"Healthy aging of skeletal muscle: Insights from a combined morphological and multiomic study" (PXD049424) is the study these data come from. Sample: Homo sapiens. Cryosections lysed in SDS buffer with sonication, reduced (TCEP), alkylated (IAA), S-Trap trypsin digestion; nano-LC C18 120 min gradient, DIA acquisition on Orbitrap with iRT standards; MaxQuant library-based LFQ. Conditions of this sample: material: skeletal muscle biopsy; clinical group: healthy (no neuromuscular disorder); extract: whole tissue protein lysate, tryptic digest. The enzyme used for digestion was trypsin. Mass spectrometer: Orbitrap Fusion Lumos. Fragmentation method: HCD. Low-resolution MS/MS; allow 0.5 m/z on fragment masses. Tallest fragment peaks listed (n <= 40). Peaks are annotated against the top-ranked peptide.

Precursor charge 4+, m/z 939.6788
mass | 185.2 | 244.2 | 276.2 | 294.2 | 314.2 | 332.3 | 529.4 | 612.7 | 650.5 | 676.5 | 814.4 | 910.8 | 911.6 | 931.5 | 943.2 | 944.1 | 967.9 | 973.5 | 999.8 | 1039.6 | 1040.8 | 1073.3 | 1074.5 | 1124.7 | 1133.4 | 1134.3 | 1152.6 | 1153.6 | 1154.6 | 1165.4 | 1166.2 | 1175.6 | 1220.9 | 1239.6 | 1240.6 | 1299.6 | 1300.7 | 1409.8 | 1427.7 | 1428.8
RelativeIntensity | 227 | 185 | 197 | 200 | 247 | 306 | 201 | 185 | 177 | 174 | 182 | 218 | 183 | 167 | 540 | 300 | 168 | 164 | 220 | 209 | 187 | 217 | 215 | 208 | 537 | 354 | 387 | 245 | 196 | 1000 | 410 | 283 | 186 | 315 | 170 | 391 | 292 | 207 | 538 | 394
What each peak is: 294.2 y2 +M(+15.99)K | 973.5 y8 | 1239.6 y10 +HE | 1409.8 y12 +GI | 943.2 y17++ | 999.8 y18++ +I | 1073.3 y19++ +F | 1165.4 y21++ +PS | 1039.6 b6 | 1152.6 b7 +L | 1299.6 b8 +F | 650.5 b8++ | 1427.7 b9 +Q | 276.2 y2-H2O or a2 | 1153.6 b7 13C | 1240.6 y10 13C | 1300.7 b8 13C | 1428.8 b9 13C
Hits:
1. FRC(+305.07)PETLFQPSFIGMESAGIHETTYNSIM(+15.99)K, probability 0.35